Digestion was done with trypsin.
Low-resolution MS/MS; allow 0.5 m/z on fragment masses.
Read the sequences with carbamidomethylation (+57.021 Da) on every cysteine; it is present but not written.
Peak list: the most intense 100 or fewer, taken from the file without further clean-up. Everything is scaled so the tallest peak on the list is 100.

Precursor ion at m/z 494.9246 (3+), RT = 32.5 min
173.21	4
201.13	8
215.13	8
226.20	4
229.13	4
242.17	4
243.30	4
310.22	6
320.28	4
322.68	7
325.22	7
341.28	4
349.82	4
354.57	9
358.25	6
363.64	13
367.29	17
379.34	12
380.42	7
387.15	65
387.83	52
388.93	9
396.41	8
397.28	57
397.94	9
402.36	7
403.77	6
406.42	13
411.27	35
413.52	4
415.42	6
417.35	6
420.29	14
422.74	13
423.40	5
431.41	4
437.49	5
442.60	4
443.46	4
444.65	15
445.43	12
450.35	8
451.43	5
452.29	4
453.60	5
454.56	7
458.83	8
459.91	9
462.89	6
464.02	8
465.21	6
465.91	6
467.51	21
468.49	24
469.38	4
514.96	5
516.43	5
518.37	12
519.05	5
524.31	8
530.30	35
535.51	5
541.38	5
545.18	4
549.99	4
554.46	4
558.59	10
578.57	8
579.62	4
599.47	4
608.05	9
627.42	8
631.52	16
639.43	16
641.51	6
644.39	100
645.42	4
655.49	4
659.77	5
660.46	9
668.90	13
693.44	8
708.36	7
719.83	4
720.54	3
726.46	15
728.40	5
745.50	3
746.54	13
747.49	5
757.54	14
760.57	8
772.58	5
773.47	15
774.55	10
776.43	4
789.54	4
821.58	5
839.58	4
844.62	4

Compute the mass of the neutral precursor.
Subtract 1.00728 from the m/z and multiply the result by 3: 1481.752 Da.

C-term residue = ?
Lysine (K).

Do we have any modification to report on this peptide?
No, none to report.

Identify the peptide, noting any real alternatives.
KPVAAGDSLNYGYK
Assignment confidence: near certain

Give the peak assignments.
310.22 = y2, 367.29 = y3, 530.30 = y4, 644.39 = y5, 757.54 = y6, 422.74 = y7++, 226.20 = b2, 325.22 = b3, 396.41 = b4, 467.51 = b5, 524.31 = b6, 639.43 = b7, 726.46 = b8, 839.58 = b9, 420.29 = b9++, 450.35 = b5-NH3, 411.27 = b9-H2O++, 468.49 = b10-H2O++, 578.57 = b12-H2O++, 379.34 = b4-NH3 or y6++, 668.90 = b13++ or y13-H2O++, 645.42 = y5 M+1

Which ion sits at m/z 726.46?
The signal at m/z 726.46 corresponds to b8, namely the first 8 residues (KPVAAGDS), charge 1+.